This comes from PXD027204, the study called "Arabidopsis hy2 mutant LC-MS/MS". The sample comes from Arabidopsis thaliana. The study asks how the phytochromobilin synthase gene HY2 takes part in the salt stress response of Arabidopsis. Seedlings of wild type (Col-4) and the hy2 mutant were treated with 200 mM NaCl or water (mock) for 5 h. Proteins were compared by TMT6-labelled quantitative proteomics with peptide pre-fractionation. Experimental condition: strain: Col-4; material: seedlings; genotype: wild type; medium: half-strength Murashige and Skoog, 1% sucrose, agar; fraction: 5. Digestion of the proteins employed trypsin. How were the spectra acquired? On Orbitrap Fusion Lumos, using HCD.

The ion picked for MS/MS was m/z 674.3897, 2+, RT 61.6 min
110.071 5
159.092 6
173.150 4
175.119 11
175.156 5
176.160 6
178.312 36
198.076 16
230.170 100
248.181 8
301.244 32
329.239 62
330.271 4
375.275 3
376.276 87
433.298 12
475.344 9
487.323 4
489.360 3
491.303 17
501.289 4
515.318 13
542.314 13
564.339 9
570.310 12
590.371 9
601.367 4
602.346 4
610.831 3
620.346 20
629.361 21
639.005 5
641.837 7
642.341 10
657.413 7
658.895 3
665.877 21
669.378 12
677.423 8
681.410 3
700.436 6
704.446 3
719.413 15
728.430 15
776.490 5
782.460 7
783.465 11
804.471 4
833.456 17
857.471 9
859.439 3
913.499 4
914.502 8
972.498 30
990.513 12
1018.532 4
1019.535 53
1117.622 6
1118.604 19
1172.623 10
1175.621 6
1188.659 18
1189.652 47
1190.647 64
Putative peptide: [+229.1629]-VWNVEDK[+229.1629], 99%
Mods: a TMT 6/10/11-plex tag on the N-terminus and a TMT 6/10/11-plex tag on K7
Elemental formula: C56[13C]8H100N12[15N]2O17
Mass error: +3.6 ppm
Backbone bonds with an ion: 6 of 6
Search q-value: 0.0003
Neutral mass: 1346.765 Da
Order not fixed by the main ion series: none
Ions assigned:
m/z 376.276: y1 +K[+229.1629]
m/z 491.303: y2 +D
m/z 620.346: y3 +E
m/z 719.413: y4 +V
m/z 833.456: y5 +N
m/z 1019.535: y6 +W
m/z 329.239: b1 +[+229.1629]-V
m/z 515.318: b2 +W
m/z 629.361: b3 +N
m/z 728.430: b4 +V
m/z 857.471: b5 +E
m/z 972.498: b6 +D
m/z 301.244: a1
m/z 487.323: a2
m/z 601.367: a3
m/z 700.436: a4
m/z 665.877: p-NH3²⁺
m/z 159.092: immonium W
m/z 230.170: whole tag